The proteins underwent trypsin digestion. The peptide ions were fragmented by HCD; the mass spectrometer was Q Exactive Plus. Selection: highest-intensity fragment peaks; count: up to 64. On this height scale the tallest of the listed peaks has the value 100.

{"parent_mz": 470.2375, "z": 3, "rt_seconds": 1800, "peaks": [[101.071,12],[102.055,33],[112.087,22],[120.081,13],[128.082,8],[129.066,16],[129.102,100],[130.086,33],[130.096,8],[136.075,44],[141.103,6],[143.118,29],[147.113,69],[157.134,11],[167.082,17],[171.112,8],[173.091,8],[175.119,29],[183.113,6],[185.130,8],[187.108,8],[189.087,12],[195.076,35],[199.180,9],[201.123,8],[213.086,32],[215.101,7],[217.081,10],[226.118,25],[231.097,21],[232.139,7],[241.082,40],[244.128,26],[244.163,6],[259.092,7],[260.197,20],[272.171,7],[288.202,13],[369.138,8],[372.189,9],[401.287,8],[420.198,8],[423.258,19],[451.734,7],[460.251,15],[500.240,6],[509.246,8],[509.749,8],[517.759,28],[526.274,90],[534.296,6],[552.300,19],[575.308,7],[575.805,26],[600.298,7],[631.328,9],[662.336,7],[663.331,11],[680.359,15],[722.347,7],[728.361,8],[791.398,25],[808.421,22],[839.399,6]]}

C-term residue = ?
Lysine, written K.

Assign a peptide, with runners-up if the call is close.
EEVDKQQEYLK (confident, 99%)

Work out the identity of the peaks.
147.113: y1, 260.197: y2, 423.258: y3, 552.300: y4, 680.359: y5, 808.421: y6, 526.274: y8 2+, 575.805: y9 2+, 259.092: b2, 129.102: y1-H2O, 130.086: y1-NH3, 534.296: y4-H2O, 663.331: y5-NH3, 791.398: y6-NH3, 460.251: y7-NH3 2+, 517.759: y8-NH3 2+, 631.328: y10-H2O 2+, 241.082: b2-H2O, 420.198: b7-H2O 2+, 102.055: a1, 231.097: a2, 187.108: int(VD-CO), 215.101: int(VD), 244.128: int(DK), 372.189: int(DKQ), 101.071: imm Q, 136.075: imm Y